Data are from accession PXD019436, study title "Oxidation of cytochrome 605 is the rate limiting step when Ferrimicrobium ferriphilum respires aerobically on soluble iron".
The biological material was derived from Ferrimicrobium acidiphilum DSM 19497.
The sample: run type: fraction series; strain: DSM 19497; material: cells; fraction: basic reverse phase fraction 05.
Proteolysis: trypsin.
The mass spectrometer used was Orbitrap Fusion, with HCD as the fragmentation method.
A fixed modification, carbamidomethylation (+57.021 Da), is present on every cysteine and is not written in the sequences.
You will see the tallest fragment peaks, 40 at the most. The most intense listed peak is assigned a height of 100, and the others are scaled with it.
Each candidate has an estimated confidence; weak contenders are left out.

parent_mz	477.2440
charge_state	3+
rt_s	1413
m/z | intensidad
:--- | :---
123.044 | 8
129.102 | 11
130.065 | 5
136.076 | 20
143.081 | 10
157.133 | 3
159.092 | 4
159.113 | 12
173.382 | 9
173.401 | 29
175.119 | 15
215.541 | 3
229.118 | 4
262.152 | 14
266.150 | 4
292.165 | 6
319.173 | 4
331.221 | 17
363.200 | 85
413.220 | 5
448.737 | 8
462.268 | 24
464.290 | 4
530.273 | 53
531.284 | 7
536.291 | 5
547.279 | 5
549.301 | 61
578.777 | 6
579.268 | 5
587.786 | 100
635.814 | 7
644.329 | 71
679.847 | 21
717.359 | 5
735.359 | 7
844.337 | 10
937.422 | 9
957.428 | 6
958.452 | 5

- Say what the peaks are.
  y1 +R	175.119
y2 +R	331.221
y6²⁺	413.220
y7²⁺ +A	448.737
y8²⁺ +Y	530.273
y9²⁺ +N[+0.9840]	587.786
y10²⁺ +I	644.329
y11²⁺ +A	679.847
b2 +AA	143.081
y9-H2O²⁺	578.777
y9-NH3²⁺	579.268
y10-NH3²⁺	635.814
internal IN[+0.9840]	229.118
immonium Y	136.076

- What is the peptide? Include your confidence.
  1) AAIN[+0.9840]YALEHDRR, secure

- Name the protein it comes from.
  Isocitrate dehydrogenase [NADP] (icd2, A0A0D8FUQ2), residues 196 to 207.

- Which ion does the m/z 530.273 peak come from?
  The m/z 530.273 peak is y8²⁺, meaning the last 8 residues (YALEHDRR), charge 2+.

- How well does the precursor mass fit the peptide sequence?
  The deviation from the calculated m/z of 477.2443 is -0.6 ppm.